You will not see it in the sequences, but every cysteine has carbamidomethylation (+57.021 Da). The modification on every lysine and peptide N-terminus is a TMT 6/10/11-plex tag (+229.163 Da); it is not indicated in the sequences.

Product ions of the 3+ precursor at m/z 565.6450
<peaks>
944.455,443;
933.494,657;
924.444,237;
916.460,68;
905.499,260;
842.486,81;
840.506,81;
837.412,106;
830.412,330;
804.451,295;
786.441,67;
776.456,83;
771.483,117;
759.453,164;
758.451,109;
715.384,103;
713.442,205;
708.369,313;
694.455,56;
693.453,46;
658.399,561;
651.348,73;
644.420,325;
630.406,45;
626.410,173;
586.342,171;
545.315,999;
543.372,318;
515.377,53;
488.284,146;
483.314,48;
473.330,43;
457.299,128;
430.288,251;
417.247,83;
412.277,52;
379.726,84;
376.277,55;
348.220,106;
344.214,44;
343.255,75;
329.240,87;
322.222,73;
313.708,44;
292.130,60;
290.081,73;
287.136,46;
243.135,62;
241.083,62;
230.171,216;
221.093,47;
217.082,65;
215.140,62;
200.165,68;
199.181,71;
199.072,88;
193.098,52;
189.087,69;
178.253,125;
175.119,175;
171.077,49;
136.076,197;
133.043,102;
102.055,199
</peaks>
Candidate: ISDLLSEGYALER
Confidence: 0.99
Mods: only the fixed ones
Formula: C72[13C]4H124N17[15N]O25
Precursor mass error: +2.5 ppm
Matched intensity: 41%
Cleavages seen: 11 of 12
Source protein: Gamma-glutamyltransferase (Dhaf_3867, B8FS95)
Protein positions: 322-334
What each peak is: 175.119: y1+ +R, 417.247: y3+ +LE, 488.284: y4+ +A, 651.348: y5+ +Y, 708.369: y6+ +G, 837.412: y7+ +E, 924.444: y8+ +S, 343.255: b1+ +I, 430.288: b2+ +S, 545.315: b3+ +D, 658.399: b4+ +L, 771.483: b5+ +L, 287.136: y2-NH3+, 412.277: b2-H2O+, 840.506: b6-H2O+, 630.406: a4+, 292.130: internal GYA, 102.055: imm. E, 136.076: imm. Y, 230.171: intact tag

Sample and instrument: Organism of origin: Desulfitobacterium hafniense DCB-2. Experimental condition: strain: DCB-2; material: cells; extract: OFF-Gel peptide fraction; fraction: 01. The protein sample was treated with trypsin for digestion. Instrument: Orbitrap Fusion Lumos (fragmentation by HCD).